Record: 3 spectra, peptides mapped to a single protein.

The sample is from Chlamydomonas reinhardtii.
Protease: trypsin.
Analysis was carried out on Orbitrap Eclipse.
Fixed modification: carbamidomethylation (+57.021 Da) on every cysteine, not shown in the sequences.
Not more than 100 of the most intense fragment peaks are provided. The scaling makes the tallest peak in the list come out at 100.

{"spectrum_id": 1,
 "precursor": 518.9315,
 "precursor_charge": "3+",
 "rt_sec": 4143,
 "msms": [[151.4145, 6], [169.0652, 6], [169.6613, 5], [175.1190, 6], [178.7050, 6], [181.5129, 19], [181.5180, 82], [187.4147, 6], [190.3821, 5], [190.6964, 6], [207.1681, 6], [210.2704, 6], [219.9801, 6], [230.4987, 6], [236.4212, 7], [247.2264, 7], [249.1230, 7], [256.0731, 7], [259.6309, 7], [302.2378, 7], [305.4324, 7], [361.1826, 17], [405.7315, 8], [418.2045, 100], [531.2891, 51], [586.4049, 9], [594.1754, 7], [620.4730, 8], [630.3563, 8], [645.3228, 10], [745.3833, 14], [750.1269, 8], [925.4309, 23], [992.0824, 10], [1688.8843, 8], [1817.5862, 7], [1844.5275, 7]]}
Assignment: FTETLAFDVLGGER
Match confidence: 99%
Competing matches: none found
Ions assigned: [(175.1190, "y1"), (249.1230, "b2"), (361.1826, "y3"), (418.2045, "y4"), (531.2891, "y5"), (630.3563, "y6"), (645.3228, "b6-H2O"), (745.3833, "y7"), (925.4309, "b8")]

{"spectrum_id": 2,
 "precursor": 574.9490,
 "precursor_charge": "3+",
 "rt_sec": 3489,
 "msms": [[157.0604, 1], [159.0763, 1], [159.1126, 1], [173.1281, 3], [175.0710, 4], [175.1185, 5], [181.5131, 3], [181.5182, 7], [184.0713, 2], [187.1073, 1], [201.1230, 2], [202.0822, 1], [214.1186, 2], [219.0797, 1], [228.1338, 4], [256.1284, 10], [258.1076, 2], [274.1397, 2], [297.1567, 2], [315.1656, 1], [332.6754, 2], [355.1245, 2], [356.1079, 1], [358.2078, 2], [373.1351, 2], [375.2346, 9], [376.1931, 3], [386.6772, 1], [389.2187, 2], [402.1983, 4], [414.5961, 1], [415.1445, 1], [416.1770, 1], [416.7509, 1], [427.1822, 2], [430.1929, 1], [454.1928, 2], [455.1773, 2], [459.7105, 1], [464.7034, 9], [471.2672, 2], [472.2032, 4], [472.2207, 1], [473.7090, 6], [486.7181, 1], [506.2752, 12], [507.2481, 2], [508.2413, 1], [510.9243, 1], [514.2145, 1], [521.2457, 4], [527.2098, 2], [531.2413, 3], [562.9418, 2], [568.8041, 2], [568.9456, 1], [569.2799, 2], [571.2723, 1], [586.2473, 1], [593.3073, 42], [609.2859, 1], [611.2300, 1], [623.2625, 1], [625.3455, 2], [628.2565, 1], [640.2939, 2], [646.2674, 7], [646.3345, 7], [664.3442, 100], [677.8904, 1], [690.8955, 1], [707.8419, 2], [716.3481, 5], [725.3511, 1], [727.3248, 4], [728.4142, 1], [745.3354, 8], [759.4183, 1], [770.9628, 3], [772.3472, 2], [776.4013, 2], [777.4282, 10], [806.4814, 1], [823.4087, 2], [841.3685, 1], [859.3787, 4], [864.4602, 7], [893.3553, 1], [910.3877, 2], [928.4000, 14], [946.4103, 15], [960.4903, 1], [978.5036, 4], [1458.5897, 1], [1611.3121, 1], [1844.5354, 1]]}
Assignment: SSVQEDVNSIASMSLR
Match confidence: 99%
Competing matches: none found
Ions assigned: [(157.0604, "b2-H2O"), (159.0763, "AS internal"), (159.1126, "SV-CO internal"), (173.1281, "SI-CO internal"), (175.0710, "b2"), (175.1185, "y1"), (184.0713, "NS-H2O internal"), (187.1073, "SV internal"), (201.1230, "SI internal"), (202.0822, "NS internal"), (214.1186, "VN internal"), (219.0797, "SM internal"), (228.1338, "VQ internal"), (256.1284, "b3-H2O"), (258.1076, "QE internal"), (274.1397, "b3"), (297.1567, "y5++"), (315.1656, "SVQ internal"), (332.6754, "y6++"), (355.1245, "QED-H2O internal"), (358.2078, "y3-NH3"), (373.1351, "QED internal"), (375.2346, "y3"), (389.2187, "y7++"), (402.1983, "b4"), (416.1770, "DVNS internal"), (472.2032, "VQED internal"), (506.2752, "y4"), (514.2145, "b5-NH3"), (531.2413, "b5"), (568.9456, "precursor-H2O+++"), (569.2799, "precursor-H2O+++ 13C"), (593.3073, "y5"), (628.2565, "b6-H2O"), (646.2674, "b6"), (646.3345, "y6-H2O"), (664.3442, "y6"), (716.3481, "y13-H2O++"), (725.3511, "y13++"), (727.3248, "b7-H2O"), (745.3354, "b7"), (759.4183, "y7-H2O"), (777.4282, "y7"), (841.3685, "b8-H2O"), (859.3787, "b8"), (864.4602, "y8"), (928.4000, "b9-H2O"), (946.4103, "b9"), (960.4903, "y9-H2O"), (978.5036, "y9")]

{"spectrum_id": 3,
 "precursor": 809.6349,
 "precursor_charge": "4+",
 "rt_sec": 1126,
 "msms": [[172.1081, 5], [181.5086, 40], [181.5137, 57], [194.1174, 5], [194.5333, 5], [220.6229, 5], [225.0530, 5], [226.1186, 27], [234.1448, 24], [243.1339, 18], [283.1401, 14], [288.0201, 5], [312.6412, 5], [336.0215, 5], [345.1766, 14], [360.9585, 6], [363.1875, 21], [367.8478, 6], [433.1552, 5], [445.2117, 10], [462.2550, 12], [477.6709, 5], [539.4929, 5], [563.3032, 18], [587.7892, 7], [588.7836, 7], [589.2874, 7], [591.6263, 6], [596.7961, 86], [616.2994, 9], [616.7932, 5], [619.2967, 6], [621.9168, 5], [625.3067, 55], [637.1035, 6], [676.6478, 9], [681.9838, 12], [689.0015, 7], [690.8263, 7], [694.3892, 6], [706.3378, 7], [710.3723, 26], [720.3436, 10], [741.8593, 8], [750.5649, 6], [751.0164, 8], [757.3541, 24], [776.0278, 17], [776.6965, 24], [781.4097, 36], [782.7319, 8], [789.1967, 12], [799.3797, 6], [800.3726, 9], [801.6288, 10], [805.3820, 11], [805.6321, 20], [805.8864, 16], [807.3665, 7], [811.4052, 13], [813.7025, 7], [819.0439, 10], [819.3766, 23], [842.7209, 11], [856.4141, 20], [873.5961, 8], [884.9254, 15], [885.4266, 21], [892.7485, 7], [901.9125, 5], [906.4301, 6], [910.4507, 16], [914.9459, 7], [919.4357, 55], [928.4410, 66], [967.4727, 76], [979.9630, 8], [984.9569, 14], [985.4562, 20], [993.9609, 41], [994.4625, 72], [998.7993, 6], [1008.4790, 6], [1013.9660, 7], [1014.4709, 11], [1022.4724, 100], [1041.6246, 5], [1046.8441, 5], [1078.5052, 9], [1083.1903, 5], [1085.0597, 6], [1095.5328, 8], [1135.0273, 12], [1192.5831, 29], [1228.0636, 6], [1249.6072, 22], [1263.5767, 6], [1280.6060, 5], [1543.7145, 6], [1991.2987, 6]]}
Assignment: IEMAPHGSFRLEGGGATGSMGPQGEAFTVESK
Match confidence: 99%
Competing matches: none found
Ions assigned: [(226.1186, "PQ internal"), (234.1448, "y2"), (243.1339, "b2"), (283.1401, "GPQ internal"), (345.1766, "y3-H2O"), (363.1875, "y3"), (445.2117, "b4"), (462.2550, "y4"), (563.3032, "y5"), (587.7892, "y11-H2O++"), (596.7961, "y11++"), (616.2994, "y12-H2O++"), (616.7932, "y12-NH3++"), (619.2967, "b19+++"), (625.3067, "y12++"), (681.9838, "b21+++"), (690.8263, "y13++"), (710.3723, "y6"), (741.8593, "b14++"), (776.0278, "b24+++"), (781.4097, "y7"), (805.3820, "precursor-NH3++++"), (805.6321, "precursor-NH3++++ 13C"), (805.8864, "b16++"), (819.0439, "b25+++"), (819.3766, "b25+++ 13C"), (842.7209, "b26+++"), (856.4141, "b17++"), (884.9254, "b18++"), (885.4266, "b18++ 13C"), (910.4507, "y8"), (919.4357, "b19-H2O++"), (928.4410, "b19++"), (967.4727, "y9"), (984.9569, "b20-H2O++"), (985.4562, "b20-NH3++"), (993.9609, "b20++"), (994.4625, "b20++ 13C"), (1013.9660, "b21-NH3++"), (1014.4709, "b21-NH3++ 13C"), (1022.4724, "b21++"), (1078.5052, "y10-NH3"), (1095.5328, "y10"), (1135.0273, "b23++"), (1192.5831, "y11"), (1228.0636, "b25++"), (1249.6072, "y12"), (1263.5767, "b26++")]

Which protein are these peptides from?
Uncharacterized protein (CHLRE_01g025400v5, A0A2K3E6E5).